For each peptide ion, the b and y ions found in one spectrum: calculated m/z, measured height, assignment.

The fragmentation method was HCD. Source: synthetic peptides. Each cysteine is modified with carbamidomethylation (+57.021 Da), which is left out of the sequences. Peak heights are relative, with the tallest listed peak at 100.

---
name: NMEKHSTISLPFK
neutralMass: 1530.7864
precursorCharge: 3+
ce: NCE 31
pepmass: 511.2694
m_z: [147.113, 196.121, 246.091, 294.181, 320.647, 352.721, 364.163, 375.133, 391.234, 414.687, 471.229, 503.228, 504.318, 514.745, 515.290, 571.287, 579.338, 591.350, 619.814, 643.859, 693.348, 704.434, 709.379, 727.319, 805.482, 828.367, 892.514, 941.451, 1029.573, 1141.567]
i: [43.8, 1.4, 13.7, 12.3, 4.1, 2.7, 5.5, 5.5, 100.0, 5.5, 4.1, 6.8, 13.7, 8.2, 27.4, 5.5, 11.0, 53.4, 2.7, 34.3, 2.7, 24.7, 27.4, 1.4, 13.7, 2.7, 20.5, 1.4, 11.0, 2.7]
assignment: ["y1", "y3^2", "b2", "y2", "b5^2", "y6^2", "b6^2", "b3", "y3", "b7^2", "b8^2", "b4", "y4", "b9^2", "y9^2", "b10^2", "y10^2", "y5", "b11^2", "y11^2", "b12^2", "y6", "y12^2", "b6", "y7", "b7", "y8", "b8", "y9", "b10"]

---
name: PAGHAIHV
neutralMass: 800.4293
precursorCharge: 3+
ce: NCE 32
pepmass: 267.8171
m_z: [118.086, 169.097, 182.092, 217.611, 226.119, 255.145, 288.666, 317.177, 352.696, 363.178, 368.229, 434.215, 439.266, 547.299, 576.325, 633.347]
i: [27.0, 9.0, 14.0, 2.0, 7.0, 100.0, 22.0, 13.0, 3.0, 33.0, 10.0, 53.0, 18.0, 3.0, 2.0, 1.0]
assignment: ["y1", "b2", "b4^2", "b5^2", "b3", "y2", "y5^2", "y6^2", "y7^2", "b4", "y3", "b5", "y4", "b6", "y5", "y6"]

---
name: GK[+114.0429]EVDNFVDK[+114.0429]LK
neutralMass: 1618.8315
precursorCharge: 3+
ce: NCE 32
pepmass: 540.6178
m_z: [147.113, 260.197, 300.167, 322.156, 358.719, 379.177, 429.209, 432.253, 452.712, 502.335, 528.278, 617.362, 643.305, 716.430, 757.348, 863.499, 904.416, 977.541, 1092.568]
i: [5.0, 9.0, 6.0, 1.0, 4.0, 2.0, 9.0, 1.0, 2.0, 17.0, 7.0, 100.0, 11.0, 58.0, 25.0, 8.0, 17.0, 2.0, 2.0]
assignment: ["y1", "y2", "b2", "b5^2", "y5^2", "b6^2", "b3", "y6^2", "b7^2", "y3", "b4", "y4", "b5", "y5", "b6", "y6", "b7", "y7", "y8"]

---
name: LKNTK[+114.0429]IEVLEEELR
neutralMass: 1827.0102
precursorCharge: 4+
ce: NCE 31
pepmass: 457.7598
m_z: [175.119, 242.186, 288.203, 350.211, 356.229, 406.753, 417.246, 457.277, 471.274, 520.809, 546.288, 577.351, 675.331, 699.415, 788.415, 812.499, 941.541, 1040.610]
i: [47.0, 13.0, 69.0, 5.0, 7.0, 10.0, 57.0, 16.0, 27.0, 29.0, 100.0, 8.0, 82.0, 18.0, 10.0, 11.0, 30.0, 14.0]
assignment: ["y1", "b2", "y2", "b5^2", "b3", "b6^2", "y3", "b4", "b7^2", "b8^2", "y4", "b9^2", "y5", "b5", "y6", "b6", "b7", "b8"]

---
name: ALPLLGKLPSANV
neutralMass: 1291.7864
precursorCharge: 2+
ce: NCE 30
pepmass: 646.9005
m_z: [118.086, 185.128, 232.129, 282.181, 303.166, 390.198, 395.265, 487.251, 506.314, 508.349, 554.840, 565.371, 600.335, 611.382, 693.466, 728.430, 785.452, 806.550, 898.536, 1011.620, 1061.672, 1108.672]
i: [2.0, 9.0, 12.0, 15.0, 2.0, 1.0, 22.0, 42.0, 1.0, 9.0, 100.0, 2.0, 8.0, 1.0, 1.0, 5.0, 52.0, 8.0, 58.0, 11.0, 2.0, 11.0]
assignment: ["y1", "b2", "y2", "b3", "y3", "y4", "b4", "y5", "y10^2", "b5", "y11^2", "b6", "y6", "y12^2", "b7", "y7", "y8", "b8", "y9", "y10", "b11", "y11"]

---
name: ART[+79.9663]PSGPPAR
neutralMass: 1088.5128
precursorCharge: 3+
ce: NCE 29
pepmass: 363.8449
m_z: [172.108, 175.119, 220.634, 228.146, 246.156, 297.126, 343.209, 409.160, 440.262, 497.283, 584.315, 650.266]
i: [3.0, 30.0, 20.0, 16.0, 5.0, 2.0, 100.0, 22.0, 38.0, 35.0, 3.0, 10.0]
assignment: ["y3^2", "y1", "y4^2", "b2", "y2", "b5^2", "y3", "b3", "y4", "y5", "y6", "b6"]

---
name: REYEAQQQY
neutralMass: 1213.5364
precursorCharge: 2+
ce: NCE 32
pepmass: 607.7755
m_z: [182.081, 286.151, 289.632, 310.140, 325.151, 389.180, 438.198, 449.214, 453.209, 578.257, 649.294, 777.353, 905.411, 1033.470]
i: [42.0, 7.0, 5.0, 12.0, 12.0, 7.0, 3.0, 15.0, 5.0, 92.0, 100.0, 99.0, 42.0, 8.0]
assignment: ["y1", "b2", "b4^2", "y2", "b5^2", "b6^2", "y3", "b3", "b7^2", "b4", "b5", "b6", "b7", "b8"]

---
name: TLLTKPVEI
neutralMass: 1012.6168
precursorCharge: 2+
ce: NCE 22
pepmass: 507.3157
m_z: [132.102, 215.139, 261.145, 328.223, 400.250, 429.271, 441.768, 456.792, 457.266, 557.366, 585.361, 686.408, 753.487, 799.492, 882.529, 912.576]
i: [14.0, 64.0, 9.0, 10.0, 7.0, 4.0, 5.0, 2.0, 8.0, 1.0, 7.0, 32.0, 6.0, 100.0, 19.0, 1.0]
assignment: ["y1", "b2", "y2", "b3", "y7^2", "b4", "b8^2", "y8^2", "y4", "b5", "y5", "y6", "b7", "y7", "b8", "y8"]

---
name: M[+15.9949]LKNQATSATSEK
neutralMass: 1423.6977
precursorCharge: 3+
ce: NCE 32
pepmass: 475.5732
m_z: [147.113, 252.136, 261.127, 276.155, 316.165, 351.684, 362.180, 363.187, 389.222, 402.208, 464.235, 503.265, 535.272, 582.796, 622.304, 631.323, 639.338, 702.360, 723.352, 794.389, 1036.491]
i: [17.0, 5.0, 7.0, 11.0, 17.0, 8.0, 5.0, 28.0, 5.0, 6.0, 47.0, 11.0, 42.0, 6.0, 96.0, 32.0, 2.0, 13.0, 100.0, 13.0, 1.0]
assignment: ["y1", "b4^2", "b2", "y2", "b5^2", "b6^2", "y7^2", "y3", "b3", "b7^2", "y4", "b4", "y5", "y11^2", "y6", "b5", "y12^2", "b6", "y7", "y8", "y10"]